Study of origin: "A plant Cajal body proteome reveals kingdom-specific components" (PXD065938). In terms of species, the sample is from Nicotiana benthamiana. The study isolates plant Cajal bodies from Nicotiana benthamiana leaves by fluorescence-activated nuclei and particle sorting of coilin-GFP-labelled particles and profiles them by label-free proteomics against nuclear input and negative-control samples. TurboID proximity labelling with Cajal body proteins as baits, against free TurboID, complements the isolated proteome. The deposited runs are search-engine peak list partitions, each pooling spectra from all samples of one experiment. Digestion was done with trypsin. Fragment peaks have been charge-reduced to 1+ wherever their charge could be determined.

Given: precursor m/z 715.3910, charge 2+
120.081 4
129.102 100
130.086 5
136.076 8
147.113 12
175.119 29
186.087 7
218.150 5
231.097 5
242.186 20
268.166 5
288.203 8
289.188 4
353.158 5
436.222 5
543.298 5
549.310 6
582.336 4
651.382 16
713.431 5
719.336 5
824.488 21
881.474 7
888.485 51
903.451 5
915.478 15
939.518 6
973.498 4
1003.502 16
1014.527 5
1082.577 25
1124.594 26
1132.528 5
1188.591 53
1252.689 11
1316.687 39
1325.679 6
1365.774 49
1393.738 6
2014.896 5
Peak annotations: y1-18 (129.102), y1-17 (130.086), y1 (147.113), y2 (218.150), b2 (242.186), y3 (289.188), y4 (436.222), y5 (549.310), y8-64 (824.488), b8 (881.474), y8 (888.485), y9-64 (939.518), y11-64 (1124.594), y11 (1188.591), y12-64 (1252.689), y12 (1316.687)
Putative peptide: LKGQDPLELM[Oxidation]AAK
Probability: 99%
Molecular formula: C62H108N16O20S
Error: +2.0 ppm
Share of listed intensity explained: 60%
Bonds covered: 8 of 12
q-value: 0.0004